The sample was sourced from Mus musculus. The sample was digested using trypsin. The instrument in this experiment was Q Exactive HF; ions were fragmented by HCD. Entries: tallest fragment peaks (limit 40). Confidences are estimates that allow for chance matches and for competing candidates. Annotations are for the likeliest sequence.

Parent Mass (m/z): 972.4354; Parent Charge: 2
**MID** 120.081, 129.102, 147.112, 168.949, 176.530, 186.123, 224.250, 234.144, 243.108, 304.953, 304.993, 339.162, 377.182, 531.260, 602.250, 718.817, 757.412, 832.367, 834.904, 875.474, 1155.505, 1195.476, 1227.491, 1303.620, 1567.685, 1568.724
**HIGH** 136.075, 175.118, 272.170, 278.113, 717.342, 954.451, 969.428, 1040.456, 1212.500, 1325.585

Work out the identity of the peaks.
136.075 → Y immonium
175.118 → y1
243.108 → int(NQ)
278.113 → b2
377.182 → b3
531.260 → y4
602.250 → b5-NH3
717.342 → y5
718.817 → y12-NH3²⁺
832.367 → y6
969.428 → y7
1040.456 → y8
1155.505 → y9
1195.476 → y10-NH3
1212.500 → y10
1325.585 → y11
1567.685 → y13

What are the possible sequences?
YNVNQLGDAHDWNQNR
Certainty: 99%